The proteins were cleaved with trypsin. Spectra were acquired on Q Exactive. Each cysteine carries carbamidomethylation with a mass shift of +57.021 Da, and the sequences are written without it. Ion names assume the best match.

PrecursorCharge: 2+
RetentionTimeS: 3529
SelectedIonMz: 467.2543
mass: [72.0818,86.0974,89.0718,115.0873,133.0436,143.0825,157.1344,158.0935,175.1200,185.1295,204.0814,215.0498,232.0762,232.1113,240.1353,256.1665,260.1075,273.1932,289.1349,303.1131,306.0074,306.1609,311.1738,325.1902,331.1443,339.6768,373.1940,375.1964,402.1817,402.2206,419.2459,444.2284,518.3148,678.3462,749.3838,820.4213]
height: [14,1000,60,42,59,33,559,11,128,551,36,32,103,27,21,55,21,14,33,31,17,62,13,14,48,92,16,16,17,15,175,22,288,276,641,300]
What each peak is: y1 +R at 175.1200; y2 +M at 306.1609; y3 +I at 419.2459; y4 +V at 518.3148; y5 +C at 678.3462; y5++ at 339.6768; y6 +A at 749.3838; y6++ at 375.1964; y7 +A at 820.4213; b2 +LA at 185.1295; b3 +A at 256.1665; y1-NH3 at 158.0935; y2-NH3 at 289.1349; y3-NH3 at 402.2206; a2 at 157.1344; AA-CO internal at 115.0873; AA internal at 143.0825; AC-CO internal at 204.0814; AC internal at 232.0762; CV-CO internal at 232.1113; CV internal at 260.1075; AAC internal at 303.1131; ACV internal at 331.1443; CVI internal at 373.1940; AACV internal at 402.1817; ACVI internal at 444.2284; V immonium at 72.0818; L/I immonium at 86.0974; C(cam) immonium at 133.0436
Best hit: LAACVIMR (very strong)
Calculated mass: 932.4936 Da
Precursor mass error: +0.5 ppm
Bond coverage: 7 of 7
Neutral mass: 932.494 Da